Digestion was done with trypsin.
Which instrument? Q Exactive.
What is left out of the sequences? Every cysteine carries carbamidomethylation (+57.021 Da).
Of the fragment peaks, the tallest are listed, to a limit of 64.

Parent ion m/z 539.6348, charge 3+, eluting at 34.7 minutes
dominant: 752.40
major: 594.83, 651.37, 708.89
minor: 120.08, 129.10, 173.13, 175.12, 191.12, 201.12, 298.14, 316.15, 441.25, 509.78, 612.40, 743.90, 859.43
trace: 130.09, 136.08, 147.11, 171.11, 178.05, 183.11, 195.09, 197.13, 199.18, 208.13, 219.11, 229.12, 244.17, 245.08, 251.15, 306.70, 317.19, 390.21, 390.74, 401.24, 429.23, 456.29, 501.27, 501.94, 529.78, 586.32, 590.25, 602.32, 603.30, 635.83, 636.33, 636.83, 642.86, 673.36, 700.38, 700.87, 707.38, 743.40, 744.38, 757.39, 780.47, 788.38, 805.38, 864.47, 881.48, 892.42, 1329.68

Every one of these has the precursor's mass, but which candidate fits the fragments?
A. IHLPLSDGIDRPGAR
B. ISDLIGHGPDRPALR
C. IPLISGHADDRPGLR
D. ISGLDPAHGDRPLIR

Answer: B, ISDLIGHGPDRPALR.

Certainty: secure
Labelled peaks:
171.11: int(IG)
173.13: a2
175.12: y1
183.11: b2-H2O
195.09: int(GH)
201.12: b2
229.12: int(DL)
298.14: b3-H2O
306.70: y5++
316.15: b3
401.24: a4
429.23: b4
441.25: y8++
456.29: y4
501.27: y9-NH3++
501.94: y14+++
509.78: y9++
529.78: y10-NH3++
586.32: y11-NH3++
594.83: y11++
612.40: y5
642.86: y12-NH3++
651.37: y12++
700.38: y13-NH3++
708.89: y13++
743.40: y14-H2O++
743.90: y14-NH3++
752.40: y14++
864.47: y8-NH3
1329.68: b13